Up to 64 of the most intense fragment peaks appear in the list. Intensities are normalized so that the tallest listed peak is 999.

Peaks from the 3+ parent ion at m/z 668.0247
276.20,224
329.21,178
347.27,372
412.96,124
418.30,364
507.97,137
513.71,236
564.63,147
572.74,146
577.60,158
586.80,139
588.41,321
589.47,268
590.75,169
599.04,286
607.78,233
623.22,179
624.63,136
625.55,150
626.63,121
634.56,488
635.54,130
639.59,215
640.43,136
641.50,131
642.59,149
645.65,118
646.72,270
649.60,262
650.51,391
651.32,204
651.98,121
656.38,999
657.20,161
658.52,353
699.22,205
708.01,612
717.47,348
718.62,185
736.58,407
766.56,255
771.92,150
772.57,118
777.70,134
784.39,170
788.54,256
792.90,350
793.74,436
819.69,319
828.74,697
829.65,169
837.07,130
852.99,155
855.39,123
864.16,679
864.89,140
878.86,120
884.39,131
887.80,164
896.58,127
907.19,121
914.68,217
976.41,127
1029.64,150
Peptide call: TRDEVQLLATSAEGLAATR
Reliability: firm
Not ruled out: none in contention
PTMs: none
Formula: C83H144N26O31
Calculated monoisotopic mass: 2001.0491 Da
Precursor error: +1.6 ppm
Intensity explained: 43%
Cleavages seen: 9 of 18
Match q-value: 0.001
From protein: Rhodanese domain-containing protein (Tb05.28F8.480, Q57W37)
Position in protein: 114-132
Protein's organism: Trypanosoma brucei
Precursor neutral mass: 2001.052 Da
Explained peaks:
276.20	y2
347.27	y3
418.30	y4
588.41	y6
717.47	y7
788.54	y8
564.63	b10²⁺
607.78	b11²⁺
708.01	b13²⁺
736.58	b14²⁺
792.90	b15²⁺
828.74	b16²⁺
864.16	b17²⁺
914.68	b18²⁺
329.21	y3-H2O
599.04	b11-H2O²⁺
819.69	b16-H2O²⁺
634.56	y18³⁺ or b12-H2O²⁺
718.62	y7+i

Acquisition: The biological material was derived from Trypanosoma brucei brucei TREU927. Cleavage enzyme: trypsin. Source instrument: LTQ Orbitrap Elite. Fragment tolerance: 0.5 m/z.